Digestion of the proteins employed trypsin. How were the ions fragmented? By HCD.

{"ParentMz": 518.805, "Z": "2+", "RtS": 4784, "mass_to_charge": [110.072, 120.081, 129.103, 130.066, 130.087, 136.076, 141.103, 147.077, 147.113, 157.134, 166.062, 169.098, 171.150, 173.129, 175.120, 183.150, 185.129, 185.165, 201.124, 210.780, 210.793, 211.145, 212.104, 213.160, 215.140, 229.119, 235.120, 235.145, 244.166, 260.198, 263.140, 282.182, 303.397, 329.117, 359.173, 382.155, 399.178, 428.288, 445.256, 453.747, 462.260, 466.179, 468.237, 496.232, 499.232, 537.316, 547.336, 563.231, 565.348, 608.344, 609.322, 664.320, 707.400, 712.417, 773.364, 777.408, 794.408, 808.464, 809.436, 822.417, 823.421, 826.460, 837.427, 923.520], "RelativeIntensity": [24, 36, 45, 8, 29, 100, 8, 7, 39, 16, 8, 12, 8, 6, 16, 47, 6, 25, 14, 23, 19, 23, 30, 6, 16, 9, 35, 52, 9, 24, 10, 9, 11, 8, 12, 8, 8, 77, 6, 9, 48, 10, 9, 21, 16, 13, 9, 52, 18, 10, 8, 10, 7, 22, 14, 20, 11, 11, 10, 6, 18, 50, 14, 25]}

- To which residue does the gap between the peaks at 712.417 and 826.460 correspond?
  Peak-to-peak difference 114.043; matches asparagine (N), residue mass 114.043.

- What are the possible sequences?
  LPNFHPALK 99%

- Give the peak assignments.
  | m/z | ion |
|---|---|
| 428.288 | y4 |
| 826.460 | y7 |
| 462.260 | y8²⁺ |
| 183.150 | a2 |
| 129.103 | y1-H2O |
| 147.113 | y1 |
| 120.081 | imm(F) |
| 130.087 | y1-NH3 |
| 923.520 | y8 |
| 260.198 | y2 |
| 110.072 | imm(H) |
| 211.145 | b2 |
| 712.417 | y6 |
| 496.232 | internal-PNFH |
| 777.408 | b7 |
| 565.348 | y5 |
| 359.173 | internal-PNF |
| 809.436 | y7-NH3 |
| 664.320 | internal-PNFHPA |
| 453.747 | y8-NH3²⁺ |
| 282.182 | internal-PAL |
| 399.178 | internal-NFH |
| 609.322 | b5 |

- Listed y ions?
  y1, y2, y4, y5, y6, y7 and y8.